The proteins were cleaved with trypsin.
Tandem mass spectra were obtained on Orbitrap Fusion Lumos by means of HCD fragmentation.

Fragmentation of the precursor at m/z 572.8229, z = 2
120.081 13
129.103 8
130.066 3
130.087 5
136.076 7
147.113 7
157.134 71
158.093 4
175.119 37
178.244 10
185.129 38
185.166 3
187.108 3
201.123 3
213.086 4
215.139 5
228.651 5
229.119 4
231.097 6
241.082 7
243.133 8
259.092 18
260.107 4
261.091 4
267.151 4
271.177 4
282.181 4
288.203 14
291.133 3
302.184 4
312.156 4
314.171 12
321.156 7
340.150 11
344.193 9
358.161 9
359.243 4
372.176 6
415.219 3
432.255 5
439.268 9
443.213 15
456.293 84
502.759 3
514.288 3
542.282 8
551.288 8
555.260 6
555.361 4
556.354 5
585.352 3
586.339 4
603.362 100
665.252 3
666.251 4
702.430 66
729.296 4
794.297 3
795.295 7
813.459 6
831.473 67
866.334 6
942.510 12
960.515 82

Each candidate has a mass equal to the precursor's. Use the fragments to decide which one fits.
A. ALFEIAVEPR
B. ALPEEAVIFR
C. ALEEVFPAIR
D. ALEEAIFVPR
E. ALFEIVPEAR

Pick C, ALEEVFPAIR. Matching the b and y ions to the spectrum gives 4 for A, 4 for B, 13 for C, 7 for D and 4 for E.

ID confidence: very high, 99%
Fragment matches: 120.081 is immonium F, 157.134 is a(2), 158.093 is y(1)-NH3, 175.119 is y(1), 185.129 is b(2), 201.123 is int(EV-CO), 215.139 is int(LE-CO), 229.119 is int(EV), 231.097 is int(EE-CO), 241.082 is int(EE-H2O), 243.133 is int(LE), 259.092 is int(EE), 271.177 is y(2)-NH3, 282.181 is int(PAI), 288.203 is y(2), 302.184 is y(5)++, 314.171 is b(3), 340.150 is int(EEV-H2O), 358.161 is int(EEV), 359.243 is y(3), 372.176 is int(LEE), 415.219 is a(4), 439.268 is y(4)-NH3, 443.213 is b(4), 456.293 is y(4), 514.288 is a(5), 542.282 is b(5), 586.339 is y(5)-NH3, 603.362 is y(5), 702.430 is y(6), 813.459 is y(7)-H2O, 831.473 is y(7), 942.510 is y(8)-H2O, 960.515 is y(8)